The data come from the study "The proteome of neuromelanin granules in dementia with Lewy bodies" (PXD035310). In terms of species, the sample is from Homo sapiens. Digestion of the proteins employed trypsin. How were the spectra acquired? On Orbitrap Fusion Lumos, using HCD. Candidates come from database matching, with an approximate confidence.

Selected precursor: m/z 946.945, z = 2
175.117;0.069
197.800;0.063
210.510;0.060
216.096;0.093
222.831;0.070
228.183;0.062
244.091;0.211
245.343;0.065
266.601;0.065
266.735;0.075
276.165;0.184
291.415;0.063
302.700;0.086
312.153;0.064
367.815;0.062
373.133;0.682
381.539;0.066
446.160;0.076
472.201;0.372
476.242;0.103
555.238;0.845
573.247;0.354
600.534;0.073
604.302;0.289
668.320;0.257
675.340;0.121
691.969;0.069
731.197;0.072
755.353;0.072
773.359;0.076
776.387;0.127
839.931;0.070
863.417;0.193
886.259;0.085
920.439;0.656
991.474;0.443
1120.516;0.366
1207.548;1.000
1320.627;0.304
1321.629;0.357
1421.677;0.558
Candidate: [Carbamidomethyl]-ADEVTLSEAGSTAGAAETR
P(correct): 75%
Alternatives: none in contention
Labelled peaks: 175.117 -> y1, 216.096 -> a2, 244.091 -> b2, 276.165 -> y2, 373.133 -> b3, 472.201 -> b4, 476.242 -> y4, 555.238 -> b5-H2O, 573.247 -> b5, 604.302 -> y6, 668.320 -> b6-H2O, 675.340 -> y7, 755.353 -> b7-H2O, 773.359 -> b7, 776.387 -> y8, 863.417 -> y9, 920.439 -> y10, 991.474 -> y11, 1120.516 -> y12, 1207.548 -> y13, 1320.627 -> y14, 1321.629 -> y14 isotope, 1421.677 -> y15